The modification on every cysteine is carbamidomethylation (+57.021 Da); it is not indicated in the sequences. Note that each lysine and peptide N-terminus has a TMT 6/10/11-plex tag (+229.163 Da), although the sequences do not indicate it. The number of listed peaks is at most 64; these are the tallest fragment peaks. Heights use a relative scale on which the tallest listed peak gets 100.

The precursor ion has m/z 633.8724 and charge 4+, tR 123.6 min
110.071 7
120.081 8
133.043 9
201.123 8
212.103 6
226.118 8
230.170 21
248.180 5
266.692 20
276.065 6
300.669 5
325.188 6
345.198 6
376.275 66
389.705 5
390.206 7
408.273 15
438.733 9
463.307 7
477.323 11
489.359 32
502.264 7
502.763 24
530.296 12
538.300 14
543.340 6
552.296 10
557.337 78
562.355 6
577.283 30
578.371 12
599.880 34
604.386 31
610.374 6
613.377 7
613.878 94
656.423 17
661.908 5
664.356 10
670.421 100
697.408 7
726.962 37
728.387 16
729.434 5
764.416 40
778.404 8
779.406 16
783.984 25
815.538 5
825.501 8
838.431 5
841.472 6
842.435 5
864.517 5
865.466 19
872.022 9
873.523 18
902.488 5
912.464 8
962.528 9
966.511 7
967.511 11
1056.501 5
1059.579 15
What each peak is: y1 +K (376.275); y2 +L (489.359); y3 +D (604.386); y4 +C (764.416); y5 +T (865.466); y6 +T (966.511); b1 +D (345.198); b3 +LK (815.538); b3++ (408.273); b6++ +PSN (557.337); b7++ +L (613.878); b8++ +L (670.421); b9++ +I (726.962); b10++ +N (783.984); b8-NH3++ (661.908); b11-H2O++ (825.501); int(CD) (276.065); imm. C(cam) (133.043); cleaved tag (230.170)
Sequences that fit:
#1 DLKPSNLLINTTCDLK: 99%
Intensity explained: 57%
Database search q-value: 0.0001
Protein: Mitogen-activated protein kinase (MAPK3, A0ABI7ZVT5)
Organism: Felis catus
Observed mass: 2531.460 Da

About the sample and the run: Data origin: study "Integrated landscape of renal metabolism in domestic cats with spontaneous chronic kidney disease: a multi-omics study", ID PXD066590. Species: Felis catus. Peptides were generated by digestion with trypsin. Data were collected on Orbitrap Fusion Lumos.